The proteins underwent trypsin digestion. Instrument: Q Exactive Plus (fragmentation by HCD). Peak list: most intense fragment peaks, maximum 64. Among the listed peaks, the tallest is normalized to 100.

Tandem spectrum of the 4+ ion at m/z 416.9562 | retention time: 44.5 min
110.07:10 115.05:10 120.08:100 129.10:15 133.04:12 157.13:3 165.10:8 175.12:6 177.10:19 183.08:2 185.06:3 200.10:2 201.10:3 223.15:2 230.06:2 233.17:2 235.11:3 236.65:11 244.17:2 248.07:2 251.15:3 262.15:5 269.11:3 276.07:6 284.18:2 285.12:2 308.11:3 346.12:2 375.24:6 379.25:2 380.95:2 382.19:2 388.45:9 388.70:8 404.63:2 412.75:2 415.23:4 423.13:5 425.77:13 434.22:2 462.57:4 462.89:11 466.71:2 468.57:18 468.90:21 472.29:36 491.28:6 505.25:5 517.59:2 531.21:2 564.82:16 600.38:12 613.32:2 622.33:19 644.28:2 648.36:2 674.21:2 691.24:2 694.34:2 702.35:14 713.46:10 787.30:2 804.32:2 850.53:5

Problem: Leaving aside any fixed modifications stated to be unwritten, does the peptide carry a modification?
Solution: Yes, the peptide has carbamidomethylation on C4 and deamidation on N5.

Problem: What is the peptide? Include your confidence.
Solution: GGFC[Carbamidomethyl]N[Deamidated]FMHLKPISR 0.99

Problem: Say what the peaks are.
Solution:
  120.08 imm F
  472.29 y4
  468.90 y11^3+ M+1
  622.33 y10^2+
  468.57 y11^3+
  564.82 y9^2+
  702.35 y11^2+
  425.77 y7^2+
  133.04 imm C(cam)
  600.38 y5
  236.65 y4^2+
  713.46 y6
  110.07 imm H
  115.05 b2
  388.45 y12^4+
  388.70 y12^4+ M+1
  491.28 y8^2+
  175.12 y1
  375.24 y3
  276.07 internal-C[Carbamidomethyl]N[Deamidated]
  423.13 internal-FC[Carbamidomethyl]N[Deamidated]
  262.15 y2
  850.53 y7
  415.23 y10^3+
  251.15 internal-HL
  269.11 internal-MH
  308.11 internal-FC[Carbamidomethyl]
  531.21 internal-N[Deamidated]FMH
  382.19 internal-MHL
  223.15 internal-HL-CO
  284.18 y7^3+
  613.32 y10-H2O^2+
  517.59 y12^3+
  248.07 internal-C[Carbamidomethyl]N[Deamidated]-CO